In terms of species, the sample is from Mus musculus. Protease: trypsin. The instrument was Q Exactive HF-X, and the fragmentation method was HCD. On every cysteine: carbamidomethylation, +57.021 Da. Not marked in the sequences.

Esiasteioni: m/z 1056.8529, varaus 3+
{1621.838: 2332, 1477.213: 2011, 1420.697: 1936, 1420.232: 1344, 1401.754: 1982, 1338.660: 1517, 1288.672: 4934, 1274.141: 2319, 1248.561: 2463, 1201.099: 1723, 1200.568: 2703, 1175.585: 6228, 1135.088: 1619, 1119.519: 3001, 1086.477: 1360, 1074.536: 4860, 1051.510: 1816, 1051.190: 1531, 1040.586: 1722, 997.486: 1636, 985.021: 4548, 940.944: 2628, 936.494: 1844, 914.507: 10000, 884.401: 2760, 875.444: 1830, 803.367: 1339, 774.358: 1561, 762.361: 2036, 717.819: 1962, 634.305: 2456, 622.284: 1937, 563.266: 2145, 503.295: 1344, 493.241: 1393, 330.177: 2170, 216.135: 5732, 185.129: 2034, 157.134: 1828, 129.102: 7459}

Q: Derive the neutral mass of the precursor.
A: Take the m/z, subtract 1.00728, multiply what remains by 3, and you get 3167.537 Da.

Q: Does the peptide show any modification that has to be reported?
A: None.

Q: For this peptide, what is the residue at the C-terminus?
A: The residue is arginine (R).

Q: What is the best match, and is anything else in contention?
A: SKNYEFMWNPHLGYILTCPSNLGTGLR
Confidence in the match: very high, 99%
Other possibilities: none found

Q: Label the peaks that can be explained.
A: {"216.135": "b2", "330.177": "b3", "493.241": "b4", "503.295": "y5", "622.284": "b5", "717.819": "b11++", "774.358": "b12++", "884.401": "b14++", "914.507": "y9", "936.494": "y17++", "940.944": "b15++", "985.021": "y18++", "997.486": "b16++", "1074.536": "y10", "1086.477": "b8", "1119.519": "b18-NH3++", "1135.088": "y20++", "1175.585": "y11", "1274.141": "y22++", "1288.672": "y12", "1338.660": "y23++", "1401.754": "y13", "1477.213": "y25++", "1621.838": "y15"}
Likely interfering peptide: ALETQMEEM[+15.9949]KTQLEELEDELQATEDAK (3+, m/z 1056.82): b2 185.129, y5 563.266, y6 634.305, y7 762.361, b7 803.367, y8 875.444, y11 1248.561